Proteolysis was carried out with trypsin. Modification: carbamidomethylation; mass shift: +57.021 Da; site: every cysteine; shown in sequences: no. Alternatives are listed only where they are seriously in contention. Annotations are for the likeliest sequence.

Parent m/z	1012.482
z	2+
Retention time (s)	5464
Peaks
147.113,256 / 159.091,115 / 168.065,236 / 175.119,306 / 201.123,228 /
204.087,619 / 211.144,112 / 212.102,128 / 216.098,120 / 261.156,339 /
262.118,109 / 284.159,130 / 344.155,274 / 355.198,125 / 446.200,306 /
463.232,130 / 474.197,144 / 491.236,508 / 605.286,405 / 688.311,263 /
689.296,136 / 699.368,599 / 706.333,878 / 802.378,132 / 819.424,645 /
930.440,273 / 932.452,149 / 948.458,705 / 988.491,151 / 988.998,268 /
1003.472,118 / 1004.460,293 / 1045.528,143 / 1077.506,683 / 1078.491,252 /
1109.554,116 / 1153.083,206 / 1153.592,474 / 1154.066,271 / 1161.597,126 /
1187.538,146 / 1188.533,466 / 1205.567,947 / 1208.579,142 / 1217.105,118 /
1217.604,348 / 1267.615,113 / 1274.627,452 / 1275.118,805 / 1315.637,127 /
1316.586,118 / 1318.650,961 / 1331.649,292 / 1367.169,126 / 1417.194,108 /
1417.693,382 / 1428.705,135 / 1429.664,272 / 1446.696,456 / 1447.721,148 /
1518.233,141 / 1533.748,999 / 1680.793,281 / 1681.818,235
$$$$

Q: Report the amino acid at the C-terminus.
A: Lysine (K)

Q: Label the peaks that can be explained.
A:
y_1	147.11
b_3-18	212.10
int(SQ)	216.10
y_2	261.16
int(NF)	262.12
b_4	344.16
b_5-17	474.20
y_5	605.29
b_7-18	688.31
b_7-17	689.30
y_6	706.33
b_8-17	802.38
y_7	819.42
b_9-17	930.44
y_8	948.46
precursor-18(2+)	1003.47
y_9	1077.51
b_11-18	1187.54
b_11-17	1188.53
b_11	1205.57
b_12	1318.65
y_12-18	1428.71
y_12-17	1429.66
y_12	1446.70
b_14	1533.75
y_14	1680.79

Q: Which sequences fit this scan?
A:
1. ASANFSQLQEELTNTENK - 0.99

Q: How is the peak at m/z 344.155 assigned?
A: The peak at m/z 344.155 comes from b_4, that is, the first 4 residues (ASAN), charge 1+.

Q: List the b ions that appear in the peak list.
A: b4, b11, b12 and b14.

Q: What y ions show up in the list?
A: y1, y2, y5, y6, y7, y8, y9, y12 and y14.

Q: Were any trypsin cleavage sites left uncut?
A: No, none.